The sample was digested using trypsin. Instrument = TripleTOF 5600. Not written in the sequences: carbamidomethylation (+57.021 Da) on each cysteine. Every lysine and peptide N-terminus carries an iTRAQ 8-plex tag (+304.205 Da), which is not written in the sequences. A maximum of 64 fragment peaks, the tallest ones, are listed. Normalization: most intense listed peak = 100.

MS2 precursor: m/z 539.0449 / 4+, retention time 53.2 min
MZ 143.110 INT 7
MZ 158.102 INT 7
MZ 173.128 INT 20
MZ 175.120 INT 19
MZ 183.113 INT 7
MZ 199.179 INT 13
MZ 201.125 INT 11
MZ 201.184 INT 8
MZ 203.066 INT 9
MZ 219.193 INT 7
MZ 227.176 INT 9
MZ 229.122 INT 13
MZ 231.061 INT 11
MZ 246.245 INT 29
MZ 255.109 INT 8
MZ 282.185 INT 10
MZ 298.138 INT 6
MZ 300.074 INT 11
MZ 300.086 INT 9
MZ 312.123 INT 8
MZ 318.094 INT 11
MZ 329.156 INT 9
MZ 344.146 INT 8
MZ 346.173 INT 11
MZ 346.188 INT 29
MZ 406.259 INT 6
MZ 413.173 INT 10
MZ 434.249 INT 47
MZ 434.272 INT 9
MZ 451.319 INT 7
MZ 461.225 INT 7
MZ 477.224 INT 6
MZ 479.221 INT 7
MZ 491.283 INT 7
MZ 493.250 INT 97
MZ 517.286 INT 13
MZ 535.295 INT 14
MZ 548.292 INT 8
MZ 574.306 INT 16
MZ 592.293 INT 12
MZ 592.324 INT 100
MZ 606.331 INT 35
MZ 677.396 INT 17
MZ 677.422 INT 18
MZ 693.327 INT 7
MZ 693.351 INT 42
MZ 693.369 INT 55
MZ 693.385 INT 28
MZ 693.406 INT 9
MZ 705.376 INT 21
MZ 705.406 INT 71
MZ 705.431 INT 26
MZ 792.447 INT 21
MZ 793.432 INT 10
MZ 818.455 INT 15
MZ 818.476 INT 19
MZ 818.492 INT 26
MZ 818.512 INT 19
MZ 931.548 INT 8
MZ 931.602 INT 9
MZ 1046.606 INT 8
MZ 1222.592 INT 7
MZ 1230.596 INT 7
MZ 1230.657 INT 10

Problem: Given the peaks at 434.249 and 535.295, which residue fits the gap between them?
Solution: Taking the difference yields 101.046, in agreement with threonine (T), residue mass 101.048.

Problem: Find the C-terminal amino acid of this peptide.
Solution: The residue is arginine (R).

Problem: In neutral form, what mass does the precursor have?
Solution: The expression (m/z − 1.00728) × 4 evaluates to 2152.150 Da.

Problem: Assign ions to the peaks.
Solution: 175.120 [y1]; 346.188 [y3]; 493.250 [y4]; 606.331 [y5]; 693.369 [y6]; 792.447 [y7]; 1222.592 [y11]; 434.249 [b1]; 535.295 [b2]; 592.324 [b3]; 705.406 [b4]; 818.492 [b5]; 1046.606 [b7]; 329.156 [y3-17]; 517.286 [b2-18]; 574.306 [b3-18]; 1230.657 [b9-18]; 406.259 [a1]; 173.128 [int(SL-28)]; 183.113 [int(SL-18)]; 199.179 [int(LL-28)]; 201.125 [int(SL)]; 203.066 [int(DS)]; 227.176 [int(LL)]; 231.061 [int(DD)]; 318.094 [int(DDS)]; 344.146 [int(LDD)]

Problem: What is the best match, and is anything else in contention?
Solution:
1. ETGLLLDDSLVSLFGNR | near certain

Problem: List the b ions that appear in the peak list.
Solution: b1, b2, b3, b4, b5 and b7.